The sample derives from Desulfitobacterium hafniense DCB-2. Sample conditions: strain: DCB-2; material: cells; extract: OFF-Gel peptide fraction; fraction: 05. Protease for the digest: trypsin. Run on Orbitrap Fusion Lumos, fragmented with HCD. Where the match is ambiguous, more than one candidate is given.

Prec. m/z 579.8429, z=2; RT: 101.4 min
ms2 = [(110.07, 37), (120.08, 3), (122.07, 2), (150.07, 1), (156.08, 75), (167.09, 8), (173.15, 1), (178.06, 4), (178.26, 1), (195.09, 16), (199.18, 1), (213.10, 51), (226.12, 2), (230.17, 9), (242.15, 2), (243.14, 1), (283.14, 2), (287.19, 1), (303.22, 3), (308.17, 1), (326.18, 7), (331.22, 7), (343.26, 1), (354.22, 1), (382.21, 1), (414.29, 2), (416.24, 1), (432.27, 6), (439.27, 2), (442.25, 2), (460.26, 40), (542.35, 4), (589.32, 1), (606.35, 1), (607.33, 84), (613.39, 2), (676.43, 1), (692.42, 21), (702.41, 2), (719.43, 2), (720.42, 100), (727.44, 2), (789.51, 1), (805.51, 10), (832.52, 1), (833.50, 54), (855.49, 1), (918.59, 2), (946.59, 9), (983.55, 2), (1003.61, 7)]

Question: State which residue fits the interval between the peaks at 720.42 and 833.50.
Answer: The step is 113.08; leucine or isoleucine (L/I) has residue mass 113.08 and matches it.

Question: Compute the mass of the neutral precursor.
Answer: Using (m/z − 1.00728) × 2, the mass is 1157.671 Da.

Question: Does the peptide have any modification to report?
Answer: Yes. Present: a TMT 6/10/11-plex tag on the N-terminus.

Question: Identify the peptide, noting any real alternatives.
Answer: [TMT6plex]-TEFLLLGH
P(correct): 99%

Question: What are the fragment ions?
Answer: 156.08 y1 | 213.10 y2 | 326.18 y3 | 439.27 y4 | 331.22 b1 | 460.26 b2 | 607.33 b3 | 720.42 b4 | 833.50 b5 | 946.59 b6 | 1003.61 b7 | 195.09 y2-H2O | 308.17 y3-H2O | 442.25 b2-H2O | 589.32 b3-H2O | 702.41 b4-H2O | 303.22 a1 | 432.27 a2 | 692.42 a4 | 805.51 a5 | 918.59 a6 | 110.07 immonium H | 120.08 immonium F | 230.17 intact tag

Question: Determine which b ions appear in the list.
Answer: b1, b2, b3, b4, b5, b6 and b7.

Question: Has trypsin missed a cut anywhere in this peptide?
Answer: Zero missed sites.

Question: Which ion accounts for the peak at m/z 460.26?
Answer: The peak at m/z 460.26 is the ion b2, which here means the first 2 residues (TE), charge 1+.

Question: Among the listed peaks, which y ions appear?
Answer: y1, y2, y3 and y4.